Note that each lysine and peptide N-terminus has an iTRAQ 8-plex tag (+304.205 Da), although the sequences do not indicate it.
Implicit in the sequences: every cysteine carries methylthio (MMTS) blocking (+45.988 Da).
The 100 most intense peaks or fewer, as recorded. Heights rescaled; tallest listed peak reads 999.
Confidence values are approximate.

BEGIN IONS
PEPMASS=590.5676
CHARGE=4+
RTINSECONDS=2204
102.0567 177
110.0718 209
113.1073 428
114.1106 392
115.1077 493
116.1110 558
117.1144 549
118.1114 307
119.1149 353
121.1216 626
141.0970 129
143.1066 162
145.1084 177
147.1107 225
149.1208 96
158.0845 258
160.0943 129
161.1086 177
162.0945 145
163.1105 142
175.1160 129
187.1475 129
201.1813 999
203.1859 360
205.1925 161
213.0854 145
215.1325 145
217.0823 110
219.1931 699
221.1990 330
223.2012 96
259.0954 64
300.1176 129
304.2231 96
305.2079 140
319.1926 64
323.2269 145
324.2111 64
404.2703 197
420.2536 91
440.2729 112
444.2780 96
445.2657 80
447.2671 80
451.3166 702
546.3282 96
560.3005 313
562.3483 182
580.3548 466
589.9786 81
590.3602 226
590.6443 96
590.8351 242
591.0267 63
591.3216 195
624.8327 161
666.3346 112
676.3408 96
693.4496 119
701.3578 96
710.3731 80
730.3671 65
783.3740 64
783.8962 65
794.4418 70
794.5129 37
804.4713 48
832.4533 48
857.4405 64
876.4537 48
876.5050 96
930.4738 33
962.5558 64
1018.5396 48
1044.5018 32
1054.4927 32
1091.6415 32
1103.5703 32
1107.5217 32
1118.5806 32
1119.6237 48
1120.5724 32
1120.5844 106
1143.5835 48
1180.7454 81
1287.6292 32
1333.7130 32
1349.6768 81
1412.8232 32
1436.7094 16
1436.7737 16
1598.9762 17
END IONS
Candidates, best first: {"RLEEGTEETSETLEK": "99%"}
Formula: C85[13C]14H167N25[15N]2O38
Calculated mass: 2358.2376 Da
Error: +1.6 ppm
Intensity explained: 40%
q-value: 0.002
Protein: Golgin subfamily A member 3 (GOLGA3, Q08378)
Residues: 798-812
Observed mass: 2358.241 Da
Peak labels: 113.1073 = reporter | 114.1106 = reporter | 115.1077 = reporter | 116.1110 = reporter | 117.1144 = reporter | 118.1114 = reporter | 119.1149 = reporter | 121.1216 = reporter | 451.3166 = y1 | 560.3005 = b7++ | 562.3483 = y2-H2O | 580.3548 = y2 | 624.8327 = b8++ | 666.3346 = b9-H2O++ | 676.3408 = y9-H2O++ | 693.4496 = y3 | 783.3740 = b11++ | 1349.6768 = b9 | 1436.7094 = b10

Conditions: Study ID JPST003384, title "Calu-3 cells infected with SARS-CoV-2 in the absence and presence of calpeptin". The sample comes from Homo sapiens. Peptides were produced with trypsin as the protease. MS instrument: TripleTOF 5600.